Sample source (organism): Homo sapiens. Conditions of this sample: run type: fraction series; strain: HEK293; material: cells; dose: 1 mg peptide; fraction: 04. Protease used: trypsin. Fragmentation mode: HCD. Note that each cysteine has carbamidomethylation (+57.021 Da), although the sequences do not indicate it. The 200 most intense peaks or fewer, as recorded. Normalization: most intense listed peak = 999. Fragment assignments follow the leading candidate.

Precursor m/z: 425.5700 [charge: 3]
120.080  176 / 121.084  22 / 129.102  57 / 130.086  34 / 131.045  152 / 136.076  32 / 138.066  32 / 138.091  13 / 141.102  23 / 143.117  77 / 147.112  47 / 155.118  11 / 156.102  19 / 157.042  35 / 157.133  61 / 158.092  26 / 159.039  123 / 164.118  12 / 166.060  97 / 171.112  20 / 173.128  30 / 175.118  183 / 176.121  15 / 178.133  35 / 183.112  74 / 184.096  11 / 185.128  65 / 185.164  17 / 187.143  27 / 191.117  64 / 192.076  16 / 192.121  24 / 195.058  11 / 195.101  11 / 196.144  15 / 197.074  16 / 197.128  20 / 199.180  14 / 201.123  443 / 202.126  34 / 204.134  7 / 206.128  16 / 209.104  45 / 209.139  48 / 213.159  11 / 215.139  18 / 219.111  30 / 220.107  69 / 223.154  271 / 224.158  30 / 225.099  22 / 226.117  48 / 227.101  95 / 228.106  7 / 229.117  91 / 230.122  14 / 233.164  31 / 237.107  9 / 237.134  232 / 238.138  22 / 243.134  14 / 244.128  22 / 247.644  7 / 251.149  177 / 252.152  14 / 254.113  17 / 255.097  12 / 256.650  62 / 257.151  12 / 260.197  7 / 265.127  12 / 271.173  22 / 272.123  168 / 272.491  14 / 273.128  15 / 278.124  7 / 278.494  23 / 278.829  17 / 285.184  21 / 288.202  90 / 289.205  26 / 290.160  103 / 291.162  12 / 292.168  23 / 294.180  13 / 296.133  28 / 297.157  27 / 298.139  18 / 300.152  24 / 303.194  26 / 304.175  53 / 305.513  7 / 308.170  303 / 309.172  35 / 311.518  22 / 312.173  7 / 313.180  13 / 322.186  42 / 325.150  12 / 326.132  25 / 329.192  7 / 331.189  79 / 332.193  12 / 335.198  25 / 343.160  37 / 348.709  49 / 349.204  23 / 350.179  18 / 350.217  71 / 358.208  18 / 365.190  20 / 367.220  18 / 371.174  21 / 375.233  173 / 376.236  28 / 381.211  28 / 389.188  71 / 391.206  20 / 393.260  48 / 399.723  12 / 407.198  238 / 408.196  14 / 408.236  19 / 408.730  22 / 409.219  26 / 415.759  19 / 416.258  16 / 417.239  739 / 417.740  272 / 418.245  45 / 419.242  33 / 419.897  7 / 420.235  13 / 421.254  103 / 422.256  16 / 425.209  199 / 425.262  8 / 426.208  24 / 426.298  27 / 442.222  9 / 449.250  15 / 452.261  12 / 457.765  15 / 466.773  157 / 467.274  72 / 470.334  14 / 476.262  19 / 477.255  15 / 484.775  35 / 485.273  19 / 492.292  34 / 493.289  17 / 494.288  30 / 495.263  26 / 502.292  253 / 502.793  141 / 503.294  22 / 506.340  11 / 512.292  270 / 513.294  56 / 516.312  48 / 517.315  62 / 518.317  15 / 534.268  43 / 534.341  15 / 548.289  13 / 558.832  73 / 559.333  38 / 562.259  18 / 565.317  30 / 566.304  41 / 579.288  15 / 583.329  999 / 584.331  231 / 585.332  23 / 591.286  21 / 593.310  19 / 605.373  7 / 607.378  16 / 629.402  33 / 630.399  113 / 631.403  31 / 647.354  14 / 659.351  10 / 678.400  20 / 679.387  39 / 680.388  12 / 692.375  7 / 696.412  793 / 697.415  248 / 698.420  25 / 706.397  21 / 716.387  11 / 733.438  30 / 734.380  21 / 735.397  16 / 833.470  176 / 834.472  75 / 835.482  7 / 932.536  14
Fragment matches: 583.329 y5, 696.412 y6, 417.239 y7^2, 201.123 int(SL), 308.170 int(AVH), 417.740 y7^2 13C, 223.154 int(HI-28), 512.292 y4, 502.292 y9^2, 697.415 y6 13C, 237.134 int(VH), 584.331 y5 13C, 175.118 y1, 251.149 int(HI), 833.470 y7, 375.233 y3, 272.123 b2, 466.773 y8^2, 131.045 a1, 502.793 y9^2 13C, 159.039 b1, 421.254 int(LAVH), 288.202 y2, 143.117 int(AV-28), 834.472 y7 13C, 183.112 int(SL-18), 558.832 y10^2, 467.274 y8^2 13C, 350.217 int(VHI), 185.128 int(LA), 256.650 y4^2, 157.133 int(LA-28), 513.294 y4 13C, 348.709 y6^2, 209.139 int(VH-28), 418.245 y7^2 13C2, 209.104 int(AH), 322.186 int(HIA), 566.304 y5-17, 679.387 y6-17, 559.333 y10^2 13C, 343.160 b3, 309.172 int(AVH) 13C, 202.126 int(SL) 13C, 173.128 int(SL-28), 224.158 int(HI-28) 13C, 565.317 y5-18, 376.236 y3 13C, 296.133 int(AHS), 409.219 int(IAHS), 495.263 y4-17, 289.205 y2 13C, 158.092 y1-17, 698.420 y6 13C2, 335.198 y9^3, 292.168 y5^2, 585.332 y5 13C2, 311.518 y8^3, 408.730 y7-17^2, 238.138 int(VH) 13C, 225.099 int(HS), 244.128 a2, 503.294 y9^2 13C2, 271.173 y2-17, 171.112 int(AV), 678.400 y6-18, 408.236 y7-18^2, 358.208 y3-17, 254.113 b2-18, 422.256 int(LAVH) 13C, 579.288 b5, 457.765 y8-18^2, 176.121 y1 13C, 273.128 b2 13C, 252.152 int(HI) 13C, 932.536 y8, 325.150 b3-18, 257.151 y4^2 13C, 680.388 y6-17 13C, 247.644 y4-18^2, 419.897 p-17^3, 278.124 int(AHS-18), 692.375 b6, 835.482 y7 13C2
Top candidate: [Carbamyl]-DLAVHIAHSLR
Conf.: very strong
PTMs: carbamylation on the N-terminus; Elemental formula: C55H91N19O16; Error: -0.7 ppm; Protein: Alanyl-tRNA editing protein Aarsd1 (AARSD1, Q9BTE6); Position in protein: 295-305; Taxon: Homo sapiens; Precursor neutral mass: 1273.688 Da; Order taken from the database: none